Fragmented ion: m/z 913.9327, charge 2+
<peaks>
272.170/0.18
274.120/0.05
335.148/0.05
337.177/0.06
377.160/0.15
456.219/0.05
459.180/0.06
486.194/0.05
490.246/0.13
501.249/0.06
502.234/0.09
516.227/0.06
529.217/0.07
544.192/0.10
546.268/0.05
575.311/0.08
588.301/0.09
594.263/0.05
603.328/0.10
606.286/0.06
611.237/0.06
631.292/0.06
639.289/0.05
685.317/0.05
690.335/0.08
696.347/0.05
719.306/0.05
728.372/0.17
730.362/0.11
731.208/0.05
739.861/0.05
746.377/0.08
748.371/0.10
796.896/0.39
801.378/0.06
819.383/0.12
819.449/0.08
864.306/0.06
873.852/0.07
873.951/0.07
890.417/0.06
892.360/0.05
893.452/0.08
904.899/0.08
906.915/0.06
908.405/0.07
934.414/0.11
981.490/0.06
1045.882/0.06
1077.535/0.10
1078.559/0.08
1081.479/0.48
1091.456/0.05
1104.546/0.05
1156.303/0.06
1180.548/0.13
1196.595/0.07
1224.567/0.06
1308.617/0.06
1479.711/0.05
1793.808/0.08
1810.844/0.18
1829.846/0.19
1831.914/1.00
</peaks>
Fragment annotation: y6 at 575.311, y7 +D at 690.335, y8 +E at 819.383, y9 +D at 934.414, y10 +F at 1081.479, y11 +V at 1180.548, y12 +Q at 1308.617, b7 at 746.377, b8 +F at 893.452, y8-H2O at 801.378, b5-H2O at 501.249, b5-NH3 at 502.234, b7-H2O at 728.372
Interpretation: SIGNFQVFDEDTGQAAK
Estimated confidence: fairly high
Lower-ranked matches: -
Modified residues: none
Molecular formula: C79H119N21O29
Precursor mass error: +1.4 ppm
Matched intensity: 24%
Backbone bonds with an ion: 7 of 16
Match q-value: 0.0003
Species: Mus musculus
Precursor neutral mass: 1825.851 Da
Residues the ladder does not order: S1-F5, T12-K17

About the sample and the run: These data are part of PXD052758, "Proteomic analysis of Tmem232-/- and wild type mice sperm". The sample was taken from Mus musculus. Sample details: material: sperm from caudal epididymis; time: 8 weeks old; multiplexed genotypes: Tmem232 knockout and wild type. Peptides were generated by digestion with trypsin. Instrument = timsTOF Pro. The software merged each recognised isotope cluster into one peak at charge 1.